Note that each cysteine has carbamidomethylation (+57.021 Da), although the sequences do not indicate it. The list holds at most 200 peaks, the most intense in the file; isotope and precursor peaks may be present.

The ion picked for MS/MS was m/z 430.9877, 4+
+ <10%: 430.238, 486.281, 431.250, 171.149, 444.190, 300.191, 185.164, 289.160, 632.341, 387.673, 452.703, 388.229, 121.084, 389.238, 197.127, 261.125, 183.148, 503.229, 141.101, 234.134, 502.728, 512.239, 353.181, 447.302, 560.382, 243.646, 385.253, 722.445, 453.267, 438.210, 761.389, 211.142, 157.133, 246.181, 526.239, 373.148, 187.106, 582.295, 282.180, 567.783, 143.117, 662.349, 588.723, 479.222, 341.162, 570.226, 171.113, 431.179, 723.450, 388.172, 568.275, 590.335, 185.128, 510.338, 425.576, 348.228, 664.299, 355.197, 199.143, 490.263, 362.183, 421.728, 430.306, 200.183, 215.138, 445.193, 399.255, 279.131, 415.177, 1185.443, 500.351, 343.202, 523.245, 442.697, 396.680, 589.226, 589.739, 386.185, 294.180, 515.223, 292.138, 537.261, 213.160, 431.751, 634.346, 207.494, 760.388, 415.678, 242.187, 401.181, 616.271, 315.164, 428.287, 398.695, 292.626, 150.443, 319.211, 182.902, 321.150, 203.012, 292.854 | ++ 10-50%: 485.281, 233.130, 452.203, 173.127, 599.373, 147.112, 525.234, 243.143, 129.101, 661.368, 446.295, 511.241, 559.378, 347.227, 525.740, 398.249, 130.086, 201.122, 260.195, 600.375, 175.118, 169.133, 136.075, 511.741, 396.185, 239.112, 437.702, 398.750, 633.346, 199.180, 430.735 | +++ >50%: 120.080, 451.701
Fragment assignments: 120.080 immonium F, 121.084 immonium F isotope, 129.101 y1-H2O, 130.086 y1-NH3, 147.112 y1, 215.138 y4-NH3++, 239.112 b2, 242.187 y2-H2O, 260.195 y2, 282.180 internal IVS-H2O, 300.191 internal IVS, 347.227 y3, 348.228 y3 isotope, 387.673 b6++, 388.172 b6++ isotope, 428.287 y4-H2O, 442.697 b7-H2O++, 446.295 y4, 447.302 y4 isotope, 451.701 b7++, 452.203 b7++ isotope, 452.703 b7++ 2nd isotope, 525.234 b8++, 525.740 b8++ isotope, 526.239 b8++ 2nd isotope, 559.378 y5, 560.382 y5 isotope
Likeliest peptide: THFHHNQFIIVSLK
Match probability: 0.99
Could also be: -
Modified residues: none
Formula: C81H121N23O19
Mass error: +0.5 ppm
Share of listed intensity explained: 38%
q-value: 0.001
Organism: Caenorhabditis elegans
Residues the ladder does not order: T1-H2, F3-N6

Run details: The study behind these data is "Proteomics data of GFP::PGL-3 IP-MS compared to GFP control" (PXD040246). Source organism: Caenorhabditis elegans. Recorded for this sample: material: embryos; treatment: heat stress (26 °C); extract: GFP-Trap immunoprecipitation. Protease used: trypsin. Tandem mass spectra were obtained on Orbitrap Exploris 480 by means of HCD fragmentation.